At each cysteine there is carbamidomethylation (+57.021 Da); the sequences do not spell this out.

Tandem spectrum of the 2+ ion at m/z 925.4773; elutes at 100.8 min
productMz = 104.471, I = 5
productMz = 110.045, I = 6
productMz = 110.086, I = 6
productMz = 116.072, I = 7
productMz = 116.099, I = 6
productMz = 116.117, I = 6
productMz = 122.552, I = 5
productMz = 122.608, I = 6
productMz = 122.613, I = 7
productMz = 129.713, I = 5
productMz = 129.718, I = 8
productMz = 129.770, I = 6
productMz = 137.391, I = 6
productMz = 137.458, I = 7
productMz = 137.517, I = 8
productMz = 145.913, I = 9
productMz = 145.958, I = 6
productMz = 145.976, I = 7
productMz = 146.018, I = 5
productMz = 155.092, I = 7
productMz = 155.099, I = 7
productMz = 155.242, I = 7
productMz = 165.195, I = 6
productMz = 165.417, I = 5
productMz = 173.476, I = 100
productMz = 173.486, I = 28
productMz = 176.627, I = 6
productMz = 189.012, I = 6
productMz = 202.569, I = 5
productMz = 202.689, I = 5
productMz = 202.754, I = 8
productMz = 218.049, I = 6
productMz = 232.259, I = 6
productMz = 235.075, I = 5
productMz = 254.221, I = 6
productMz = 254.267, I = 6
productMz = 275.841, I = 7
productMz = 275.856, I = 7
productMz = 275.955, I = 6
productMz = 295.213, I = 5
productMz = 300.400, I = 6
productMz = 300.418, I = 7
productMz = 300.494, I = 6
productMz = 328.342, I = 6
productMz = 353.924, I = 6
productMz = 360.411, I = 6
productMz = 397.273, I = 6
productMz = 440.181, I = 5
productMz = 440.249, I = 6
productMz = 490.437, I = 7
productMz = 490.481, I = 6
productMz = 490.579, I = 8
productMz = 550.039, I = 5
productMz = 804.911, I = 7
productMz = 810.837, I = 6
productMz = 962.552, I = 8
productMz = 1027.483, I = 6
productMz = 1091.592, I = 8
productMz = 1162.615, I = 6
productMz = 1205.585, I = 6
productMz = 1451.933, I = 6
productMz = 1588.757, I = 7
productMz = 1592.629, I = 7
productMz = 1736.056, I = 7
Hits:
1. LGAPGYEAEGSALAGFLAR (prob. 0.60)
Peak identities:
- 1091.592: y11
- 962.552: y10
- 804.911: y16 2+
- 1162.615: y12

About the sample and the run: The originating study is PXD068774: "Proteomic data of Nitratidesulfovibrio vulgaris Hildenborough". The sample was obtained from Nitratidesulfovibrio vulgaris str. Hildenborough. Recorded for this sample: strain: Hildenborough DSM 644; material: whole cell pellet; treatment: no sulfamethoxazole; dose: 0 µM; medium: hydrogen, acetate, sulfate; time: day 31, late stationary phase; extract: tryptic digest of crude extract. Protease used: trypsin. The measurements used Orbitrap Fusion as the mass spectrometer and HCD for fragmentation.